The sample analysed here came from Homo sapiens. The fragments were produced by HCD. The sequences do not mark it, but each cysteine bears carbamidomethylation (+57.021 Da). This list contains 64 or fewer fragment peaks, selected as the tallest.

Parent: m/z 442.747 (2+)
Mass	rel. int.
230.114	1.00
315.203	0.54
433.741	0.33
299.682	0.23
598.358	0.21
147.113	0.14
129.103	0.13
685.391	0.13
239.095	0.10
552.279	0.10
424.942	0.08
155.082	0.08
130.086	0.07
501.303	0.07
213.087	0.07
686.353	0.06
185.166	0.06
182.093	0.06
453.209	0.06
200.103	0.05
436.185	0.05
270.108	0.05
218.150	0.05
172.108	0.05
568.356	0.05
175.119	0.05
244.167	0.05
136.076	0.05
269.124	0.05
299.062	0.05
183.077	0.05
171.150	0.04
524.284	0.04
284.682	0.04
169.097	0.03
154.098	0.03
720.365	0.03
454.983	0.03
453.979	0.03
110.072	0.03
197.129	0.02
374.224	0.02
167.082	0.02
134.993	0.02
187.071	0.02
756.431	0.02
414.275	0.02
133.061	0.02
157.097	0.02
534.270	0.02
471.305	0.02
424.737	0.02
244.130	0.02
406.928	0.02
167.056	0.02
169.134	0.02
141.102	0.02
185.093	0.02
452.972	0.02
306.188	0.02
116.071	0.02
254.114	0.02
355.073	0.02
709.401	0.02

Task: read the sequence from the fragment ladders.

Precursor record: m/z 442.747 | charge 2+ | neutral mass 883.479 Da.

Stepping through the y ions from the C-terminus, beginning from water plus a proton (19.018):
y1 147.113: +128.095 = K
y2 218.150: +71.037 = A
y3 315.203: +97.053 = P
y4 414.275: +99.072 = V
y5 501.303: +87.028 = S
y6 598.358: +97.055 = P
y7 685.391: +87.033 = S
y8 756.431: +71.040 = A
Going from the last y ion to the whole peptide (MH+): 128.06 = Q

The spectrum is assigned to QASPSVPAK, calculated mass 883.476 Da.

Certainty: 0.99
Interpreted peaks: y1-H2O 129.103, y1-NH3 130.086, internal-PA-CO 141.102, y1 147.113, internal-SP-CO 157.097, internal-SP-H2O 167.082, internal-PA 169.097, internal-VP-CO 169.134, a2 172.108, b2-H2O 182.093, b2-NH3 183.077, internal-SP 185.093, internal-VP 197.129, b2 200.103, y2 218.150, b3-H2O 269.124, b3-NH3 270.108, y6^2 299.682, y3 315.203, y4 414.275, p-H2O^2 433.741, b5-H2O 453.209, y5 501.303, b6-H2O 552.279, y6 598.358, y7 685.391, b8-H2O 720.365, y8 756.431